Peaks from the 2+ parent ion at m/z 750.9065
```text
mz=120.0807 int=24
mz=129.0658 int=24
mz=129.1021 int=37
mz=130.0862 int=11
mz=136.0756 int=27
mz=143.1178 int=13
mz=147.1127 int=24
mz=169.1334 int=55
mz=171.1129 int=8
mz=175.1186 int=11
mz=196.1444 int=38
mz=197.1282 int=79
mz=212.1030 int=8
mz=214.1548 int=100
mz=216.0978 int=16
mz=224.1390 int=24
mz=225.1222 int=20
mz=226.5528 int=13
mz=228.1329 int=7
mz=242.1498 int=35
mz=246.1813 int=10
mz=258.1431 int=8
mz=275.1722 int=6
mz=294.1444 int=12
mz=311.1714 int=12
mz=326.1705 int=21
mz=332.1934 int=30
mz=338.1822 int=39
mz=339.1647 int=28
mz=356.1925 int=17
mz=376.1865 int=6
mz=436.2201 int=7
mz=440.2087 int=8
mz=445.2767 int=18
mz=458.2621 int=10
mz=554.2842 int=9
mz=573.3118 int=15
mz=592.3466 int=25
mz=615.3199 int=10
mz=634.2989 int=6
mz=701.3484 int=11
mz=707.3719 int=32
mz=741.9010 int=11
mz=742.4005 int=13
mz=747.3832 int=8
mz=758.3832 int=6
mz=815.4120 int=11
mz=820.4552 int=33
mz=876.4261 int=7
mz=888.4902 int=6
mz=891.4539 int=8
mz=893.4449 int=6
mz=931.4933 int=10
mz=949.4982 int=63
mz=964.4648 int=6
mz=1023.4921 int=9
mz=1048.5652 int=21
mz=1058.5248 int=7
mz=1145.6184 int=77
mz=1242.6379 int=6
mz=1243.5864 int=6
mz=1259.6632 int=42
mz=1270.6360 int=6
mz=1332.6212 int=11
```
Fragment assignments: 147.1127 y1 | 275.1722 y2 | 332.1934 y3 | 445.2767 y4 | 592.3466 y5 | 707.3719 y6 | 820.4552 y7 | 949.4982 y8 | 1048.5652 y9 | 1145.6184 y10 | 573.3118 y10^2+ | 1259.6632 y11 | 242.1498 b2 | 356.1925 b3 | 129.1021 y1-H2O | 130.0862 y1-NH3 | 258.1431 y2-NH3 | 931.4933 y8-H2O | 1242.6379 y11-NH3 | 224.1390 b2-H2O | 225.1222 b2-NH3 | 338.1822 b3-H2O | 339.1647 b3-NH3 | 436.2201 b4-NH3 | 891.4539 b8-H2O | 214.1548 a2 | 741.9010 precursor-H2O^2+ | 143.1178 internal LG-CO | 169.1334 internal PV-CO | 171.1129 internal LG | 197.1282 internal PV | 212.1030 internal NP | 228.1329 internal IN | 311.1714 internal NPV | 326.1705 internal PVE | 376.1865 internal IDF | 554.2842 internal PVEID | 701.3484 internal PVEIDF | 120.0807 F immonium | 742.4005 precursor-H2O^2+ M+1
Proposed sequence: QINPVEIDFLGQK
Match confidence: very strong, 99%
Elemental formula: C68H109N17O21
Monoisotopic mass: 1499.7984 Da
Mass error: +0.0 ppm
Matched intensity: 79%
Backbone bonds with an ion: 11 of 12
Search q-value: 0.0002
Protein: PDZ domain-containing protein (Ferpe_0387, H9UAI4)
Species: Fervidobacterium pennivorans
Neutral mass: 1499.798 Da

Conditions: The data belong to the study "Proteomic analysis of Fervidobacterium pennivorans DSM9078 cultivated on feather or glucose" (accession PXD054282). Sample source (organism): Fervidobacterium pennivorans DSM 9078. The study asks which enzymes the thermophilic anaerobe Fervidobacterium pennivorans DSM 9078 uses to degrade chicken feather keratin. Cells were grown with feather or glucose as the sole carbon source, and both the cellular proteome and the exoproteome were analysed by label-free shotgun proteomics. Recorded for this sample: strain: DSM 9078; genome: CP003260. The peptides come from proteins digested with trypsin. Note that the instrument was Orbitrap Exploris 480.